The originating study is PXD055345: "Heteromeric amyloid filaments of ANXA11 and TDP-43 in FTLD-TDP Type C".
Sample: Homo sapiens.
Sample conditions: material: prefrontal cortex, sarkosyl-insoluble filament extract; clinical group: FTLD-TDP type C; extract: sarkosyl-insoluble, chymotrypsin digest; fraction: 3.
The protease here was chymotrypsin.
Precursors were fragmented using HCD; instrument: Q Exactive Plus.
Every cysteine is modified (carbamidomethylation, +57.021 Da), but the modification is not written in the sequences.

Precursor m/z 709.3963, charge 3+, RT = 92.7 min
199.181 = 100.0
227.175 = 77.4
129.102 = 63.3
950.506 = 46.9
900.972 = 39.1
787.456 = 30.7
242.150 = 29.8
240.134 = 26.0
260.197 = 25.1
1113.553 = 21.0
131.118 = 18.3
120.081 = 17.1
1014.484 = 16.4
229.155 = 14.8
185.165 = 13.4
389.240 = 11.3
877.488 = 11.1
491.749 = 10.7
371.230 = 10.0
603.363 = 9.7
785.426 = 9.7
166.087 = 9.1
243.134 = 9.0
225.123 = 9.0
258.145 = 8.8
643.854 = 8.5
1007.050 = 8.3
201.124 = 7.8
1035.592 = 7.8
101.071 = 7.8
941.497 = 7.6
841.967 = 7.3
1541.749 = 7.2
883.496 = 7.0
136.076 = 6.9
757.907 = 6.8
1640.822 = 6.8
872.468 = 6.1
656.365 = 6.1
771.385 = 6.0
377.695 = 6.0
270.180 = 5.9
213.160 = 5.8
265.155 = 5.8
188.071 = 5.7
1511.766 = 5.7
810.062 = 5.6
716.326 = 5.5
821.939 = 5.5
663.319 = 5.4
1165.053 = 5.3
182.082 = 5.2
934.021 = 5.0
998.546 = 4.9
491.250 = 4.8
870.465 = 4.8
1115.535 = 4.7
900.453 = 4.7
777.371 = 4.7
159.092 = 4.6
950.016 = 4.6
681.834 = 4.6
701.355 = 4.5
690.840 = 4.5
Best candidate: LLVGTQIDLRDDPSTIEKL (prob. 99%)
Formula: C93H160N24O32 | Calculated monoisotopic mass: 2125.1630 Da | Error: +1.9 ppm | Share of listed intensity explained: 59% | Bonds covered: 10 of 18 | Source protein: Cell division control protein 42 homolog (CDC42, P60953) | Protein positions: 111-129 | Precursor neutral mass: 2125.167 Da
Fragment ions:
199.181 = 100.0 a2
227.175 = 77.4 b2
129.102 = 63.3 n/a
950.506 = 46.9 y17²⁺
900.972 = 39.1 y16²⁺
787.456 = 30.7 y7
242.150 = 29.8 int QI
240.134 = 26.0 int EK-H2O
260.197 = 25.1 y2
1113.553 = 21.0 n/a
131.118 = 18.3 n/a
120.081 = 17.1 n/a
1014.484 = 16.4 n/a
229.155 = 14.8 n/a
185.165 = 13.4 int LV-CO
389.240 = 11.3 y3
877.488 = 11.1 n/a
491.749 = 10.7 n/a
371.230 = 10.0 y3-H2O
603.363 = 9.7 n/a
785.426 = 9.7 n/a
166.087 = 9.1 n/a
243.134 = 9.0 int IE
225.123 = 9.0 int IE-H2O
258.145 = 8.8 int EK
643.854 = 8.5 y11²⁺
1007.050 = 8.3 y18²⁺
201.124 = 7.8 n/a
1035.592 = 7.8 n/a
101.071 = 7.8 imm(Q)
941.497 = 7.6 y17-H2O²⁺
841.967 = 7.3 n/a
1541.749 = 7.2 n/a
883.496 = 7.0 n/a
136.076 = 6.9 n/a
757.907 = 6.8 y13²⁺
1640.822 = 6.8 n/a
872.468 = 6.1 y15²⁺
656.365 = 6.1 int PSTIEK
771.385 = 6.0 n/a
377.695 = 6.0 n/a
270.180 = 5.9 int LVG
213.160 = 5.8 int LV
265.155 = 5.8 n/a
188.071 = 5.7 n/a
1511.766 = 5.7 n/a
810.062 = 5.6 n/a
716.326 = 5.5 n/a
821.939 = 5.5 y14²⁺
663.319 = 5.4 n/a
1165.053 = 5.3 n/a
182.082 = 5.2 n/a
934.021 = 5.0 n/a
998.546 = 4.9 y18-NH3²⁺
491.250 = 4.8 n/a
870.465 = 4.8 n/a
1115.535 = 4.7 n/a
900.453 = 4.7 n/a
777.371 = 4.7 n/a
159.092 = 4.6 n/a
950.016 = 4.6 n/a
681.834 = 4.6 n/a
701.355 = 4.5 n/a
690.840 = 4.5 n/a